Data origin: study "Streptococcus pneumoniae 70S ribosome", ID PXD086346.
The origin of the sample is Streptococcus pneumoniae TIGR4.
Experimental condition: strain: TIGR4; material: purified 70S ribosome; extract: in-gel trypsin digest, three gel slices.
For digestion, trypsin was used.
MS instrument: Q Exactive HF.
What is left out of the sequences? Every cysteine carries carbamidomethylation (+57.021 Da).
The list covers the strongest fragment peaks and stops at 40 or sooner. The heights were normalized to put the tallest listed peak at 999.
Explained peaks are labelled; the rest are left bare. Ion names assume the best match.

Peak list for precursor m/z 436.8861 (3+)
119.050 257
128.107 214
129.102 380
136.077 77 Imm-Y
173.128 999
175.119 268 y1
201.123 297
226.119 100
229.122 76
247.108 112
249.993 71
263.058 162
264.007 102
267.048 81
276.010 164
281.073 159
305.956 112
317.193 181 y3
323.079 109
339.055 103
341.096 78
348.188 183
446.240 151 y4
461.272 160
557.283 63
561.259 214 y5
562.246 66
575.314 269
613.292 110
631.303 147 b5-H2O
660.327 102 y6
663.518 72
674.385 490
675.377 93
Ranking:
1) EYDKLVDEAAR | almost certain, 99%
Calculated monoisotopic mass: 1307.6357 Da | Explained intensity: 18% | Cleavages seen: 5 of 10 | Protein match: Oligopeptide-binding protein AmiA (amiA, P18791) | Observed mass: 1307.636 Da | Stretches of unproven order: E1-L5